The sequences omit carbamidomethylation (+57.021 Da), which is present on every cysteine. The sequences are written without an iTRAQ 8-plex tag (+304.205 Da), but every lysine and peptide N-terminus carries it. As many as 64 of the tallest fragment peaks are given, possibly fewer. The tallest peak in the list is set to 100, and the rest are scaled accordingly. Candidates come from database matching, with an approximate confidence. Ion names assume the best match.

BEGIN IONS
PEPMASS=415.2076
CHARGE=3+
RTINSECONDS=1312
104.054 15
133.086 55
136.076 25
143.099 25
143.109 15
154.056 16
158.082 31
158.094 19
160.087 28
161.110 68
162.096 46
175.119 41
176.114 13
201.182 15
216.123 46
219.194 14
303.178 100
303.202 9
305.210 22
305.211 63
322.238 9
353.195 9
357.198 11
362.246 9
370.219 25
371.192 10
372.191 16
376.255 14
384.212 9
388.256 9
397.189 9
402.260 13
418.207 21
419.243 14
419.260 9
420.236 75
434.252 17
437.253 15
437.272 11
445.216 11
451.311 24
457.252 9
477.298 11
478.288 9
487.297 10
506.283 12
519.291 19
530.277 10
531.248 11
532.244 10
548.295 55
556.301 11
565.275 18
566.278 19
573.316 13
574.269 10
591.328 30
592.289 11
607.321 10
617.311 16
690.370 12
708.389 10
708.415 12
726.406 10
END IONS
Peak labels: 175.12 [y(1)], 303.18 [y(2)], 418.21 [y(3)], 565.28 [y(4)], 420.24 [b(1)], 548.30 [b(2)], 158.09 [y(1)-NH3], 104.05 [imm M], 305.21 [cleaved tag]
Ranked matches: {"DQMFDQR": "good"}
Monoisotopic mass: 1242.5970 Da; Precursor error: +3.2 ppm; Cleavages seen: 6 of 6; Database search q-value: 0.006; Observed mass: 1242.601 Da; Order taken from the database: none

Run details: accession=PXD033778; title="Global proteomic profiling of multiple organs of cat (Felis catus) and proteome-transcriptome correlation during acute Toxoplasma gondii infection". The material is from Felis catus. Recorded for this sample: time: 7 days post-infection. Digest: trypsin. The peptides were measured on TripleTOF 5600.